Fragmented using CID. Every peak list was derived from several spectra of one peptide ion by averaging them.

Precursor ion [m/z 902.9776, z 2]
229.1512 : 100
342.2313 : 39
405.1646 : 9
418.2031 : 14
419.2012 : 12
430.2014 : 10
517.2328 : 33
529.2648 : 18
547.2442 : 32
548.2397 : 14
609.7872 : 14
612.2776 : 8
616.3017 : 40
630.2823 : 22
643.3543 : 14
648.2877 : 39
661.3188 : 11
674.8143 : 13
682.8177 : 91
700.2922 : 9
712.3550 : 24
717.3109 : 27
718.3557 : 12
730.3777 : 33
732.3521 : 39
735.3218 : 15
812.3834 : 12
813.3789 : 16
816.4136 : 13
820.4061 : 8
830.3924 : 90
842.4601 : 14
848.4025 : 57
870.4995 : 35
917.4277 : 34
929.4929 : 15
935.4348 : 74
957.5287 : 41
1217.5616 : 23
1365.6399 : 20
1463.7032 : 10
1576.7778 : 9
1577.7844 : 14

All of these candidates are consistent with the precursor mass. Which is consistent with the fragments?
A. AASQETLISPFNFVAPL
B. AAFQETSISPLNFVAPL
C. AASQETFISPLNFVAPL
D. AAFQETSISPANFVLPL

D
Matched b and y ions per candidate: 2 for A, 10 for B, 7 for C and 13 for D.

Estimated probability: 0.99
Assignments:
ion	m/z
y(2)	229.15
y(3)	342.23
y(8)	870.50
y(9)	957.53
b(4)	418.20
b(5)	547.24
b(6)	648.29
b(7)	735.32
b(8)	848.40
b(9)	935.43
b(12)	1217.56
b(14)	1463.70
b(15)	1576.78
b(6)-H2O	630.28
b(7)-H2O	717.31
b(8)-H2O	830.39
b(9)-H2O	917.43
a(8)	820.41
internal PANF	430.20
internal PANFV	529.26
b(5) isotope	548.24
b(15) isotope	1577.78